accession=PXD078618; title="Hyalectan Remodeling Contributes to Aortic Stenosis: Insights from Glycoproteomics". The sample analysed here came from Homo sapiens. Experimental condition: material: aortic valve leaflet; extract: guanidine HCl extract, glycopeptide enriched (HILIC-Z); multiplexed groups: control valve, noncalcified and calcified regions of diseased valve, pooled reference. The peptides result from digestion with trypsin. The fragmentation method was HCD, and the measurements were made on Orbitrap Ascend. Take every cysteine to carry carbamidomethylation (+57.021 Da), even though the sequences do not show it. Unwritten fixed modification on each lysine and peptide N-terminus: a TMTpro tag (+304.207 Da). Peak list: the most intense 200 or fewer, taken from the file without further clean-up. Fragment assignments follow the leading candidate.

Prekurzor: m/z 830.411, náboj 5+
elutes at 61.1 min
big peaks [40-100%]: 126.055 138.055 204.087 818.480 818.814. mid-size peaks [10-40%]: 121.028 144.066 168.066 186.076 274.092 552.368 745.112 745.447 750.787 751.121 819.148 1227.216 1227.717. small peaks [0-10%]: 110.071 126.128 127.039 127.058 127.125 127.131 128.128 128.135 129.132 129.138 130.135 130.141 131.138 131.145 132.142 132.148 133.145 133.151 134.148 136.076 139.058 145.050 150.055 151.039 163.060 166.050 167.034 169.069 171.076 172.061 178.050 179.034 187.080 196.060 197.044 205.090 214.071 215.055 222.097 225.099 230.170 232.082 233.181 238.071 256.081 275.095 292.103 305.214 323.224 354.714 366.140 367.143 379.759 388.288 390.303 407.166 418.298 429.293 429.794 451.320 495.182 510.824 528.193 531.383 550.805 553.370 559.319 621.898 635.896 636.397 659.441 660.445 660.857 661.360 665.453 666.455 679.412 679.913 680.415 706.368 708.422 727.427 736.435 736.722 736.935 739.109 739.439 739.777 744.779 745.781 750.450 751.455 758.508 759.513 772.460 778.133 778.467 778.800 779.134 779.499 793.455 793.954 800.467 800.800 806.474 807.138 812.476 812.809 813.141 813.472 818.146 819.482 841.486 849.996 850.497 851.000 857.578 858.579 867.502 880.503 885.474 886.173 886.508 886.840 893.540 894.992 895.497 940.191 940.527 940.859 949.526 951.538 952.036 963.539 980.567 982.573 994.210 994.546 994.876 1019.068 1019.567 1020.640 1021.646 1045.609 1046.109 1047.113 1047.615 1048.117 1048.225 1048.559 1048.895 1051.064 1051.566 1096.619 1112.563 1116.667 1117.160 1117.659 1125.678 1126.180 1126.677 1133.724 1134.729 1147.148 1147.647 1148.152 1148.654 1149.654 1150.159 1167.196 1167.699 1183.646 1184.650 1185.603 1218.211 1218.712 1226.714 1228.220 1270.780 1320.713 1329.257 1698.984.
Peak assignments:
y1	451.320
y2	552.368
y3	665.453
y5	893.540
y6	980.567
y7²⁺	559.319
b1	418.298
b2	531.383
b3	659.441
b4	758.508
b5	857.578
b6	1020.640
b7	1133.724
b8	1270.780
b8²⁺	635.896
b9²⁺	679.412
b10²⁺	736.435
b11²⁺	793.455
b12²⁺	849.996
y6-NH3	963.539
b10-H2O²⁺	727.427
HexNAc fragment oxonium	138.055
HexNAc fragment oxonium	144.066
HexNAc-2H2O oxonium	168.066
HexNAc-H2O oxonium	186.076
HexNAc oxonium	204.087
NeuAc-H2O oxonium	274.092
NeuAc oxonium	292.103
HexHexNAc oxonium	366.140
Hex2HexNAc oxonium	528.193
Y0³⁺	750.787
Y1³⁺	818.480
Y2³⁺	886.173
Y3³⁺	940.191
Y4³⁺	994.210
Y5³⁺	1048.225
Y0²⁺	1125.678
Y1²⁺	1227.216
int(HS)	225.099
imm. H	110.071
imm. Y	136.076
whole tag	305.214
tag reporter	126.128
tag reporter	127.125
tag reporter	127.131
tag reporter	128.128
tag reporter	128.135
tag reporter	129.132
tag reporter	129.138
tag reporter	130.135
tag reporter	130.141
tag reporter	131.138
tag reporter	131.145
tag reporter	132.142
tag reporter	132.148
tag reporter	133.145
tag reporter	133.151
tag reporter	134.148
HexNAc fragment oxonium+i	139.058
HexNAc-2H2O oxonium+i	169.069
HexNAc-H2O oxonium+i	187.080
HexNAc oxonium+i	205.090
NeuAc-H2O oxonium+i	275.095
HexHexNAc oxonium+i	367.143
y2+i	553.370
b8²⁺+i	636.397
b3+i	660.445
y3+i	666.455
b9²⁺+i	679.913
b9²⁺+2i	680.415
b10²⁺+i	736.935
Y0³⁺+i	751.121
Y0³⁺+2i	751.455
b4+i	759.513
b11²⁺+i	793.954
Y1³⁺+i	818.814
Y1³⁺+2i	819.148
Y1³⁺+3i	819.482
b12²⁺+i	850.497
b12²⁺+2i	851.000
b5+i	858.579
Y2³⁺+i	886.508
Y2³⁺+2i	886.840
Y3³⁺+i	940.527
Y3³⁺+2i	940.859
Y4³⁺+i	994.546
Y4³⁺+2i	994.876
b6+i	1021.646
Y5³⁺+i	1048.559
Y5³⁺+2i	1048.895
Y0²⁺+i	1126.180
Y0²⁺+2i	1126.677
b7+i	1134.729
Y1²⁺+i	1227.717
Y1²⁺+2i	1228.220
First choice: LLQVVYLHSNNITK carrying about 1898 Da of N-glycan of unsettled composition
Estimated probability: 90%
Neutral mass: 4147.019 Da